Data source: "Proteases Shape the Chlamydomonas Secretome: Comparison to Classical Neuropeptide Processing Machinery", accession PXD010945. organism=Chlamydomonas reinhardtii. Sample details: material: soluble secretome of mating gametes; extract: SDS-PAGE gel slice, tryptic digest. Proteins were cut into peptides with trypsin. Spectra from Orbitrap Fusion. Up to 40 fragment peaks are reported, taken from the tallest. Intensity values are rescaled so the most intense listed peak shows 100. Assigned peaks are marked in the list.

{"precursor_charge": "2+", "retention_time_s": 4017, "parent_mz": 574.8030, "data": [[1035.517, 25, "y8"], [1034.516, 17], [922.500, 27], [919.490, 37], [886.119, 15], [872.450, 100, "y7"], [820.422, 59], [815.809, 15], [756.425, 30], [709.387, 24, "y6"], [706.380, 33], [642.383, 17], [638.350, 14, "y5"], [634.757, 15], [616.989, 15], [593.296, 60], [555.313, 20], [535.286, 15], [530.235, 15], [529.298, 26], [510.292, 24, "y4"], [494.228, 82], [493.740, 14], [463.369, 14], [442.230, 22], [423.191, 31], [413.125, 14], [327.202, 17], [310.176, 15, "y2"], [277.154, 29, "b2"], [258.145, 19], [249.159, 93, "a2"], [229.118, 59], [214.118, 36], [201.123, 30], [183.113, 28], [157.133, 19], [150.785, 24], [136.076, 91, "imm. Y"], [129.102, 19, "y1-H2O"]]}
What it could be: {"LYYAQSLYK": "98%"}
Elemental formula: C56H81N11O15; Explained intensity: 34%; Bonds covered: 6 of 8; Source protein: Uncharacterized protein (CHLRE_07g342200v5, A8ITN7); Residues: 85-93; Organism: Chlamydomonas reinhardtii; Measured neutral mass: 1147.591 Da
Another precursor seems to contribute: LDVNLVAM(+15.99)EK, 2+, precursor 574.31. Ions: b2 229.12, y3 423.19, b4 442.23, y4 494.23, b5 555.31, y5 593.30, y6 706.38, y7 820.42, y8 919.49, y9 1034.52